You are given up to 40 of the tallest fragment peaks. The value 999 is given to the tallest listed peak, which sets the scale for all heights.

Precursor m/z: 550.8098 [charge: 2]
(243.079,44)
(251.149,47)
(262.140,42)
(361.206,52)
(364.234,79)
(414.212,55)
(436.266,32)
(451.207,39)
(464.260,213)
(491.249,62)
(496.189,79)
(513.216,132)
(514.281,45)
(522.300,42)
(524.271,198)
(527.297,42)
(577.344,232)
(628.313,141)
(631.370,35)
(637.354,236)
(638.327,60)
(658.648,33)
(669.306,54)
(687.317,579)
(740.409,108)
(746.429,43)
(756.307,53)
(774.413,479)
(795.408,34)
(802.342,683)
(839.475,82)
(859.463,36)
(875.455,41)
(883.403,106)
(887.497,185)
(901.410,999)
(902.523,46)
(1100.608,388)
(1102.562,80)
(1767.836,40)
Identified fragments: 262.140 is y(2)+, 361.206 is y(3)+, 524.271 is y(4)+, 637.354 is y(5)+, 774.413 is y(6)+, 887.497 is y(7)+, 522.300 is y(9)++, 464.260 is b(5)+, 577.344 is b(6)+, 740.409 is b(7)+, 839.475 is b(8)+, 436.266 is a(5)+, 1100.608 is precursor+, 364.234 is int. IHI, 414.212 is int. HIY, 491.249 is int. IYVD, 527.297 is int. IHIY
Proposed peptides: {"GGVIHIYVDK": 0.99}
Elemental formula: C51H81N13O14; Error: +2.2 ppm; Matched intensity: 42%; Backbone bonds with an ion: 7 of 9; Taxon: Mus musculus; Peptide ends: one end was not made by the enzyme

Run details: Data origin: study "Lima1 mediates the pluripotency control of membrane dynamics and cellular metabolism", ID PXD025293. The material is from Mus musculus. Conditions of this sample: treatment: proximity-dependent biotinylation of Lima1 interactors; extract: anti-biotin antibody enrichment of biotinylated peptides. Digestion of the proteins employed trypsin. Tandem mass spectra were obtained on timsTOF Pro. Fragments with a clear isotope pattern were recalculated as singly charged ions.